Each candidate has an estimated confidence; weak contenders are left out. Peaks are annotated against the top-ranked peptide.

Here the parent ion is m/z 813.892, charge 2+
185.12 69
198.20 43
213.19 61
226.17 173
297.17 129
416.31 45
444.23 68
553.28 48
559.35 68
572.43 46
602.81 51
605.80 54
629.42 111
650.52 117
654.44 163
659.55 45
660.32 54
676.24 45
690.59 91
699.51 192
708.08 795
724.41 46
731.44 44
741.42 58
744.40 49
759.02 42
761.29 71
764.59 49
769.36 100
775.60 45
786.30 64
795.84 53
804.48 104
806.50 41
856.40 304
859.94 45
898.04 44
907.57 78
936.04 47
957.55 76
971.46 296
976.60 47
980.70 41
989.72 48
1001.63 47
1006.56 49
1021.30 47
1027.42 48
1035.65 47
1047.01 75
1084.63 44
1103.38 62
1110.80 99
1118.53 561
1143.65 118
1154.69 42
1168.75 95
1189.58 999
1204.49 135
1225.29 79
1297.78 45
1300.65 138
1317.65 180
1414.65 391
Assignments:
553.28	y4
654.44	y5 +T
769.36	y6 +D
856.40	y7 +S
971.46	y8 +D
1118.53	y9 +F
1189.58	y10 +A
1317.65	y11 +Q
659.55	y11++
1414.65	y12 +P
708.08	y12++
764.59	y13++ +I
213.19	b2 +VI
1300.65	y11-NH3
650.52	y11-H2O++
185.12	a2
Suggested sequence: VIPQAFDSDTYQSR
Match confidence: almost certain, 99%
Mods: none; Chemical formula: C71H107N19O25; Bond coverage: 10 of 13; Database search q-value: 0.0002; Measured neutral mass: 1625.769 Da; Order taken from the database: Y11-R14

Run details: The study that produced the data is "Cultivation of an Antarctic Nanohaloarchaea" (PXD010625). The study cultivates the Antarctic nanohaloarchaeon Candidatus Nanohaloarchaeum antarcticus and shows it depends on the haloarchaeal host Halorubrum lacusprofundi. Proteomics of an enrichment co-culture rich in the nanohaloarchaeon assessed its metabolic pathways and the very large SPEARE protein. Protein from one culture was separated by gel electrophoresis into molecular-weight slices, and each slice was analysed. Recorded for this sample: run type: fraction series; organism: Candidatus Nanohaloarchaeum antarcticus with Halorubrum lacusprofundi (enrichment co-culture); material: cells (whole cell protein extract); extract: SDS-PAGE gel slice, in-gel trypsin digest; fraction: gel slice 95-175 kDa. Proteins were cut into peptides with trypsin. The mass spectrometer was Orbitrap Fusion Lumos. Fragment masses are of low resolution, good to about 0.5 m/z.